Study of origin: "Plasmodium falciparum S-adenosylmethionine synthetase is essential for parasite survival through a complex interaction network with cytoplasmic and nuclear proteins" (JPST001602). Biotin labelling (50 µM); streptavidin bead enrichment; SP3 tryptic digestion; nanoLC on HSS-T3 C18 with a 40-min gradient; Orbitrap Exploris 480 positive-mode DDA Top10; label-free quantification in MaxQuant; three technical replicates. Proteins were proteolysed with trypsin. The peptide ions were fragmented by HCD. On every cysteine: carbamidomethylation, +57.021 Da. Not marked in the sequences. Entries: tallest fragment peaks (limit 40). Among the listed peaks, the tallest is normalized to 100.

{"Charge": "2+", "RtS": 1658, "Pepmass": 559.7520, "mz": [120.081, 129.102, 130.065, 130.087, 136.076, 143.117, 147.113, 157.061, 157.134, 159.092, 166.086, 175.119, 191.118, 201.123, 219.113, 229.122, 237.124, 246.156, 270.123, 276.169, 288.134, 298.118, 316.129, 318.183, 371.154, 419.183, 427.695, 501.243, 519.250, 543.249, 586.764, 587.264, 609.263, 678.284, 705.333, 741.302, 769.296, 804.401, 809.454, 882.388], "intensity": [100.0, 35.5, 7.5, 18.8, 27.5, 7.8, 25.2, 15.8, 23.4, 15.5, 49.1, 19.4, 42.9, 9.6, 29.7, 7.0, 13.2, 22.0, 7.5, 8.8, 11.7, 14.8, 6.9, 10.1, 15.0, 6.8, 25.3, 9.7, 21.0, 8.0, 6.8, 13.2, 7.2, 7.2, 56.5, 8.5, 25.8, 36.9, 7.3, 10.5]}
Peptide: LDEHNCLAF (very strong, 99%)
Calculated monoisotopic mass: 1117.4862 Da | Mass error: +2.9 ppm | Matched intensity: 33% | Bond coverage: 5 of 8 | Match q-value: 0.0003 | Measured neutral mass: 1117.489 Da | Specificity: one end was not made by the enzyme
Identified fragments: 120.081 [imm F], 166.086 [y_1], 219.113 [y_2-H2O], 769.296 [b_6], 237.124 [y_2], 882.388 [b_7], 201.123 [a_2], 741.302 [a_6], 609.263 [b_5], 229.122 [b_2]